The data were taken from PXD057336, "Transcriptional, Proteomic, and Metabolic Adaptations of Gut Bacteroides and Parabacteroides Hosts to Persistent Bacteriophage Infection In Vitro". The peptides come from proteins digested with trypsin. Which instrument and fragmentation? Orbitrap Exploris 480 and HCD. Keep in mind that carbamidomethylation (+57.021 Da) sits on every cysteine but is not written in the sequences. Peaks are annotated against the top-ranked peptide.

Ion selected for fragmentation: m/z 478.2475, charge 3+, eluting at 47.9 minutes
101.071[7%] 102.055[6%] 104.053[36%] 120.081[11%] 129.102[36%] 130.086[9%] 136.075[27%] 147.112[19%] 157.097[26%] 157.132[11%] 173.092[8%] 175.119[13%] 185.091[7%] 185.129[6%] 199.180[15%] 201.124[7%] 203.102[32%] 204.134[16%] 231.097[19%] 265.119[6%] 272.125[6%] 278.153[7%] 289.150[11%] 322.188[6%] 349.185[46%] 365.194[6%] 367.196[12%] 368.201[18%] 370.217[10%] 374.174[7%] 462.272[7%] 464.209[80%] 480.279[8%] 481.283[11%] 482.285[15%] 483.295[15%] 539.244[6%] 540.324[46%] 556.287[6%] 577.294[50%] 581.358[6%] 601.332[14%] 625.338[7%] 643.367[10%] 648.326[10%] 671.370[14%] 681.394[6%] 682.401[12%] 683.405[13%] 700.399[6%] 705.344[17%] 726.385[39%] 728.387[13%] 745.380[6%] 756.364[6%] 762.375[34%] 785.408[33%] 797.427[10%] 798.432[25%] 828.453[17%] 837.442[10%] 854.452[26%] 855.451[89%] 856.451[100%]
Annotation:
175.119,y1
349.185,y3
464.209,y4
577.294,y5
289.150,y5(2+)
648.326,y6
705.344,y7
762.375,y8
370.217,b3
540.324,b5
671.370,b6
728.387,b7
785.408,b8
856.451,b9
643.367,a6
828.453,a9
157.132,internal AL-CO
185.129,internal AL
104.053,M immonium
Candidate peptides:
1. NRVIGMGGALDSSR - 0.99
Cleavages seen: 9 of 13; Observed mass: 1431.721 Da